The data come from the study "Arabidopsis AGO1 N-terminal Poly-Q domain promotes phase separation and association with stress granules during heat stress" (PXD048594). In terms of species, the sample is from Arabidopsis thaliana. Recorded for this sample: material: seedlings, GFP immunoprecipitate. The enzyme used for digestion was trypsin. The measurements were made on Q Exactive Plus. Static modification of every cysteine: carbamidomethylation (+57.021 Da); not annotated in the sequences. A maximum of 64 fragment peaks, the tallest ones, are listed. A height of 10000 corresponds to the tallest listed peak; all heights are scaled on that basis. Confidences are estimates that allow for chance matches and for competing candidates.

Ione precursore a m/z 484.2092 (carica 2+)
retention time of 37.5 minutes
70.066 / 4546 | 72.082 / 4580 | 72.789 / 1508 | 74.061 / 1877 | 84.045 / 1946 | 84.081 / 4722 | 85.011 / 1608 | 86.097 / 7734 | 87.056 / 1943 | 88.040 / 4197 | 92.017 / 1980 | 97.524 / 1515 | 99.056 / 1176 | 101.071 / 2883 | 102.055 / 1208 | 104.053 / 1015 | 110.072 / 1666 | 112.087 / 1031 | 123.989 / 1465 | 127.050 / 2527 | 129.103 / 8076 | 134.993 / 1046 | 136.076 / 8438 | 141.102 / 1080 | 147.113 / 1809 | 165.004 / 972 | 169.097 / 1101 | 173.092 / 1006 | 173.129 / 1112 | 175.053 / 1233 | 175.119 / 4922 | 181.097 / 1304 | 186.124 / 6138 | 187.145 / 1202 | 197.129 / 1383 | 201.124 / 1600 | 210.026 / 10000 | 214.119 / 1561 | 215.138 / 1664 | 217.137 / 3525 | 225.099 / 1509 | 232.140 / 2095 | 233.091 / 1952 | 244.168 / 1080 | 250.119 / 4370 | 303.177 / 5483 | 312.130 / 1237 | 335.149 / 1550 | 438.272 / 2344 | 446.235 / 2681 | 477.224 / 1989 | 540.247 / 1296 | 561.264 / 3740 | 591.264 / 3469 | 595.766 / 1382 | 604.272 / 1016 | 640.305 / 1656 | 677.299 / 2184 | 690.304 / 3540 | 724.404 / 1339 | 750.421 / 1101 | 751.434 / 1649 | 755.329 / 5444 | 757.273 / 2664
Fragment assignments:
175.119: y1+
446.235: y4+
561.264: y5+
690.304: y6+
87.056: a1+
250.119: a2+
72.082: immonium V
84.045: immonium E-H2O
88.040: immonium D
102.055: immonium E
112.087: immonium R-NH3
136.076: immonium Y
Best candidate: NYEDGVDR
Estimated probability: 98%
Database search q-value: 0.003